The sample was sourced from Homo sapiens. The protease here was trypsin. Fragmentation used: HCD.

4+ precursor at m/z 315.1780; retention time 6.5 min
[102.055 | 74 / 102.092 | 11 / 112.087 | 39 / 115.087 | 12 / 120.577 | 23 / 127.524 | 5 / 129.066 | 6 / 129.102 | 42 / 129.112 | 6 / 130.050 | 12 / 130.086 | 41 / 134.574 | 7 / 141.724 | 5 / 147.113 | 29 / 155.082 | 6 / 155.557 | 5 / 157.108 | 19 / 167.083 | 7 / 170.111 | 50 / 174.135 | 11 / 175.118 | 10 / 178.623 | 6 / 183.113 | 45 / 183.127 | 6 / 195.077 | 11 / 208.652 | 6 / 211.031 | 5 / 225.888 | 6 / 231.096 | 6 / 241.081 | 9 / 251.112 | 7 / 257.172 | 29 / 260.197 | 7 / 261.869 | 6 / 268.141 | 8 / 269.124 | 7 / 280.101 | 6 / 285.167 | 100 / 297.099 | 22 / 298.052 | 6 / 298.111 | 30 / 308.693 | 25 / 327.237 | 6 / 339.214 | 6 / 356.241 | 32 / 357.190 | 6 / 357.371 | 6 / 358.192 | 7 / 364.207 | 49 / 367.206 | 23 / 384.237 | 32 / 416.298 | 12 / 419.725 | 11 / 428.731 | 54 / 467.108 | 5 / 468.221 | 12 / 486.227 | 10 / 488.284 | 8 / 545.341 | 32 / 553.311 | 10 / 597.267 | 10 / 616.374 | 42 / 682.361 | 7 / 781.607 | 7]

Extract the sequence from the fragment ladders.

Since the precursor at m/z 315.1780 has charge 4+, its neutral mass is 1256.683 Da.

Beginning at water plus a proton (19.018), read the y ions from the C-terminus:
y1 147.113: +128.095 = K
y2 260.197: +113.084 = L/I
y3 416.298: +156.101 = R
y4 545.341: +129.043 = E
y5 616.374: +71.033 = A
Last y ion to MH+: 641.32 = a gap, not read here

The b series is read from the N-terminus and starts from a proton (1.007):
b2 285.167: +284.160 = a gap that could be Q + R
b3 384.237: +99.070 = V

Across the two ladders, b 384.237 to the complement of y 616.374: 258.09 = tentatively E + E

So far the sequence reads [gap 284.160]V[gap 258.09]AERLK, with masses in place of the unread parts. Each L may be isoleucine.

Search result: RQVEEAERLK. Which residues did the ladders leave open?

RQ weighs 284.160, for the gap of 284.160.
EE weighs 258.085, for the gap of 258.09.
Peptide mass: 1256.684 Da (calculated).

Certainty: 99%
Explained peaks:
mz,ion
102.055,E immonium
112.087,R-NH3 immonium
129.102,y1-H2O
129.112,a1
130.086,y1-NH3
134.574,b2-NH3++
147.113,y1
208.652,y3++
257.172,a2
260.197,y2
268.141,b2-NH3
285.167,b2
308.693,y5++
356.241,a3
357.190,internal AER
364.207,y6-H2O++
367.206,b3-NH3
384.237,b3
416.298,y3
428.731,y7-H2O++
545.341,y4
616.374,y5